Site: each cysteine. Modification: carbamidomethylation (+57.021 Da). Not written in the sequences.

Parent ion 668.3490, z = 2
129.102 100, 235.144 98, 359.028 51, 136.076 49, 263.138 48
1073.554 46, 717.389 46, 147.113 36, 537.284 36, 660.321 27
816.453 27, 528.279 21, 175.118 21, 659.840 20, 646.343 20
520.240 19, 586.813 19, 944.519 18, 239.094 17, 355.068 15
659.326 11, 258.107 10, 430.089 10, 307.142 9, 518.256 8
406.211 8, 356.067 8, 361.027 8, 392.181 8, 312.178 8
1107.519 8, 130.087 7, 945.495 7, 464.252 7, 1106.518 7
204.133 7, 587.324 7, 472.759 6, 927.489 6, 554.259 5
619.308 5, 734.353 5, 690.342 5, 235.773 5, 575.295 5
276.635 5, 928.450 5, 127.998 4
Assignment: YVEQVAKENGAK
ID confidence: high
PTMs: none
Elemental formula: C58H94N16O20
Explained intensity: 72%
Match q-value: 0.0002
Precursor neutral mass: 1334.683 Da
Fragment assignments: 129.102 y1-H2O, 130.087 y1-NH3, 136.076 Imm-Y, 147.113 y1, 235.144 a2, 258.107 int(EQ), 263.138 b2, 392.181 b3, 464.252 y9-NH3^2, 472.759 y9^2, 518.256 y5, 520.240 b4, 528.279 y10-H2O^2, 537.284 y10^2, 586.813 y11^2, 619.308 b5, 646.343 y6, 659.840 precursor-NH3^2, 690.342 b6, 717.389 y7, 816.453 y8, 927.489 y9-NH3, 944.519 y9, 1073.554 y10

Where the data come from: The digesting enzyme was trypsin.